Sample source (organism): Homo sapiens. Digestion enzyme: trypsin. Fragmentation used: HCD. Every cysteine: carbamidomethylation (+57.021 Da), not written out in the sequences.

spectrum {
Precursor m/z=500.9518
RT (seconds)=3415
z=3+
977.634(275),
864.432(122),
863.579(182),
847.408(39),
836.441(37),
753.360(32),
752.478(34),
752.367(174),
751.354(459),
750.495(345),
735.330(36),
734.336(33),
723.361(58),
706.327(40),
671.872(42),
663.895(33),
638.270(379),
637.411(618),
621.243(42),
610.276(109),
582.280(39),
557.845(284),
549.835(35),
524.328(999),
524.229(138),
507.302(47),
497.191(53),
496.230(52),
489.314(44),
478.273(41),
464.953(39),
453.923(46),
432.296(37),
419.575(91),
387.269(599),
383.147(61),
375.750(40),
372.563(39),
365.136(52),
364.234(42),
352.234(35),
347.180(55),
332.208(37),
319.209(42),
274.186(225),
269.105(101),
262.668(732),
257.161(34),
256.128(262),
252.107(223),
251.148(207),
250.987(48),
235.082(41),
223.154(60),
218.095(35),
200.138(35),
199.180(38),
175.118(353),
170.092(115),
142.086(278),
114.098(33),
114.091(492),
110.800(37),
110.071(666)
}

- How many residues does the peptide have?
  Residue count: 12.

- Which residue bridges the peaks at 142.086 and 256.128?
  The spacing of 114.042 matches asparagine (N), whose residue mass is 114.043.

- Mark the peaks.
  m/z 110.071: Imm-H
m/z 114.091: a1
m/z 142.086: b1
m/z 175.118: y1
m/z 223.154: internal IH-CO
m/z 251.148: internal IH
m/z 252.107: internal HN
m/z 256.128: b2
m/z 257.161: y2-NH3
m/z 262.668: y4 2+
m/z 269.105: internal MH
m/z 274.186: y2
m/z 319.209: y5 2+
m/z 364.234: internal LIH
m/z 375.750: y6 2+
m/z 383.147: internal NMH
m/z 387.269: y3
m/z 432.296: y7 2+
m/z 453.923: y11 3+
m/z 478.273: internal HNLL
m/z 489.314: y8 2+
m/z 496.230: a4
m/z 497.191: internal NMHN
m/z 507.302: y4-NH3
m/z 524.229: b4
m/z 524.328: y4
m/z 557.845: y9 2+
m/z 610.276: a5
m/z 621.243: b5-NH3
m/z 637.411: y5
m/z 638.270: b5
m/z 671.872: y11-NH3 2+
m/z 723.361: a6
m/z 750.495: y6
m/z 751.354: b6
m/z 836.441: a7
m/z 847.408: b7-NH3
m/z 863.579: y7
m/z 864.432: b7

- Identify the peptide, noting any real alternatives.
  1. [+42.0106]-VNMHNLLIHLVR | firm, 99%